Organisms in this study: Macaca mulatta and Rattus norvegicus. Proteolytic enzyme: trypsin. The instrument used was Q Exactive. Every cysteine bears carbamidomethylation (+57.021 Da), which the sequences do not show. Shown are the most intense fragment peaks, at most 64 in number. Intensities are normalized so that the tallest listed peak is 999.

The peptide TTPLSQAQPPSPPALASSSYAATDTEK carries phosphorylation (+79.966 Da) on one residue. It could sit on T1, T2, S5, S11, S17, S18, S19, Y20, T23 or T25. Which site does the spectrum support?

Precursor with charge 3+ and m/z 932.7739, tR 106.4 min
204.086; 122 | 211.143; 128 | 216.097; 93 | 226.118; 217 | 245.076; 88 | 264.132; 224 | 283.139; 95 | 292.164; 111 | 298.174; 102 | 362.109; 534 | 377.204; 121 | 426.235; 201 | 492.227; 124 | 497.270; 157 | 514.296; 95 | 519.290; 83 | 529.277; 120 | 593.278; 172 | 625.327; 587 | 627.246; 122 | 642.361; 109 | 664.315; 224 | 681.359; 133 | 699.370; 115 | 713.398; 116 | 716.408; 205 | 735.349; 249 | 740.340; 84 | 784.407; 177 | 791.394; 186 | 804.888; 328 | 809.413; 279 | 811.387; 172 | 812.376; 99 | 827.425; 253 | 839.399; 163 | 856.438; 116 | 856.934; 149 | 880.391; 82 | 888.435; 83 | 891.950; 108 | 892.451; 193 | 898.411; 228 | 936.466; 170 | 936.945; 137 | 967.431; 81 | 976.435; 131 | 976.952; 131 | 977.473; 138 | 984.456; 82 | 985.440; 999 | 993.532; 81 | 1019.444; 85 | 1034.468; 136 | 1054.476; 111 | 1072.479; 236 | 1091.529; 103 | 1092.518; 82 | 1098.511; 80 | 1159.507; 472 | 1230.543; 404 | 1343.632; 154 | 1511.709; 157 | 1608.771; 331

site: S11 | peptide: TTPLSQAQPPS[Phospho]PPALASSSYAATDTEK. Localization to S11 is in line with b7 at 699.370 and b8 at 827.425; localization to S5 is not. Compatible with y11 at 1159.507, y12 at 1230.543 and y16 at 1608.771: S11. Not compatible: S17. The assignment to S11 agrees with y11 at 1159.507, y12 at 1230.543 and y16 at 1608.771, while the assignment to S18 does not.

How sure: high, 98%
Peaks accounted for:
m/z 211.143: int PL
m/z 216.097: int SQ
m/z 226.118: int QP
m/z 298.174: int PLS
m/z 362.109: int PPS[Phospho]
m/z 377.204: y3
m/z 426.235: int PLSQ
m/z 492.227: y4
m/z 497.270: int PLSQA
m/z 593.278: y5
m/z 625.327: int PLSQAQ
m/z 664.315: y6
m/z 681.359: b7-H2O
m/z 699.370: b7
m/z 735.349: y7
m/z 804.888: y16^2+
m/z 809.413: b8-H2O
m/z 827.425: b8
m/z 839.399: y17-H3PO4^2+
m/z 880.391: y8-H2O
m/z 898.411: y8
m/z 967.431: y9-H2O
m/z 976.435: y19-H2O^2+
m/z 985.440: y9
m/z 1054.476: y10-H2O
m/z 1072.479: y10
m/z 1159.507: y11
m/z 1230.543: y12
m/z 1343.632: y13
m/z 1511.709: y15
m/z 1608.771: y16